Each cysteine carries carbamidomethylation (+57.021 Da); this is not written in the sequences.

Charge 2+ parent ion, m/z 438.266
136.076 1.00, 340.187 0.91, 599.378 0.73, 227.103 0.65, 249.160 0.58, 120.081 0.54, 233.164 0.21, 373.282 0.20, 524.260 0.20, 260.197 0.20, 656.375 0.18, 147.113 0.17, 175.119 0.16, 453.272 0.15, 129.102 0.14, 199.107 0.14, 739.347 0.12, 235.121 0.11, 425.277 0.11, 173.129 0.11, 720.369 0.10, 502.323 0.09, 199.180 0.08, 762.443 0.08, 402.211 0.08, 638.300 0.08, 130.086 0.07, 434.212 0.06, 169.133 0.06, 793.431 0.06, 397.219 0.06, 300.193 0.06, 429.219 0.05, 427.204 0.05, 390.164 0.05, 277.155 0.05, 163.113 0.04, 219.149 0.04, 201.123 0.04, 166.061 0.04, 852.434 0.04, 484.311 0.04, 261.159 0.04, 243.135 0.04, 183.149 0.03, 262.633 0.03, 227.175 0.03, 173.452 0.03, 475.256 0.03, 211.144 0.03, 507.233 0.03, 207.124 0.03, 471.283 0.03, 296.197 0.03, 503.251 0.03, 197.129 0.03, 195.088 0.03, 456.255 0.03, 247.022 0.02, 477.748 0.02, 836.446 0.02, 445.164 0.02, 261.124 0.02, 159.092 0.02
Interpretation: IYPELLK, firm, 99%
Chemical formula: C43H70N8O11
Calculated mass: 874.5164 Da
Explained intensity: 53%
Cleavages seen: 6 of 6
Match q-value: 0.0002
Protein: Dynein axonemal assembly factor 5 (DNAAF5, Q86Y56)
Protein's organism: Homo sapiens
Peak identities:
y1-H2O	129.102
y1-NH3	130.086
imm Y	136.076
y1	147.113
a2	249.160
y2	260.197
b2	277.155
y5^2	300.193
internal-PEL	340.187
y3	373.282
internal-YPE	390.164
internal-PELL	453.272
a4	475.256
y4-H2O	484.311
y4	502.323
b4	503.251
y5	599.378
y6	762.443

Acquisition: The analysed material came from Homo sapiens. Experimental condition: strain: HEK293T; material: cells; genotype: 3x-FLAG-viperin overexpression; treatment: anti-FLAG pull-down; extract: anti-FLAG immunoprecipitation. For digestion, trypsin was used. How were the spectra acquired? On Orbitrap Fusion, using HCD.